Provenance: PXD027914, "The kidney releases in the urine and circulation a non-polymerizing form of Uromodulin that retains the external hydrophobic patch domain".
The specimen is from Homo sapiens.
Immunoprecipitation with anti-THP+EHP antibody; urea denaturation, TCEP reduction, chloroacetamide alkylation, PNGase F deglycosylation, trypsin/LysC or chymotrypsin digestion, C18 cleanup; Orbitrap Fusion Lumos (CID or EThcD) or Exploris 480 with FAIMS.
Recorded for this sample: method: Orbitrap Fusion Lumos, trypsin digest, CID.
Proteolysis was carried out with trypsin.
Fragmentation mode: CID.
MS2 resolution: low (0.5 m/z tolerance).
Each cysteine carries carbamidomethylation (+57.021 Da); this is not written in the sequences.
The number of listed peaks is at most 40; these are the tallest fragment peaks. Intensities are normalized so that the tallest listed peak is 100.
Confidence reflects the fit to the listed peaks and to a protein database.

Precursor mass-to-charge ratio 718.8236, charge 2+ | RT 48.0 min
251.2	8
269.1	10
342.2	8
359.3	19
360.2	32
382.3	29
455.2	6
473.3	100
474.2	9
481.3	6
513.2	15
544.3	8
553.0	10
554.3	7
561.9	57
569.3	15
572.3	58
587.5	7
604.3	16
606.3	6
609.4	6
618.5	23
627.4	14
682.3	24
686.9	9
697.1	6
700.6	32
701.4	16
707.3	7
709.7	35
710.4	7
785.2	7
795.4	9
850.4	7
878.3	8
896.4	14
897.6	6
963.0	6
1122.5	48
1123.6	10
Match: EGGAPETLLM[Oxidation]DCK - secure, 99%
Modifications: oxidation on M10
Theoretical neutral mass: 1435.6323 Da
Error: +0.2 ppm
Explained intensity: 35%
Bonds covered: 5 of 12
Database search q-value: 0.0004
Taxon: Homo sapiens
Measured neutral mass: 1435.633 Da
Explained peaks:
251.2	8 = none
269.1	10 = none
342.2	8 = none
359.3	19 = none
360.2	32 = none
382.3	29 = none
455.2	6 = none
473.3	100 = none
474.2	9 = none
481.3	6 = none
513.2	15 = y8++ or a6
544.3	8 = none
553.0	10 = y9-H2O++
554.3	7 = none
561.9	57 = y9++
569.3	15 = y4
572.3	58 = none
587.5	7 = none
604.3	16 = none
606.3	6 = none
609.4	6 = none
618.5	23 = none
627.4	14 = none
682.3	24 = y5
686.9	9 = none
697.1	6 = none
700.6	32 = none
701.4	16 = none
707.3	7 = none
709.7	35 = precursor-H2O++
710.4	7 = none
785.2	7 = none
795.4	9 = y6
850.4	7 = b9-H2O
878.3	8 = none
896.4	14 = y7
897.6	6 = y7 M+1
963.0	6 = none
1122.5	48 = y9
1123.6	10 = y9 M+1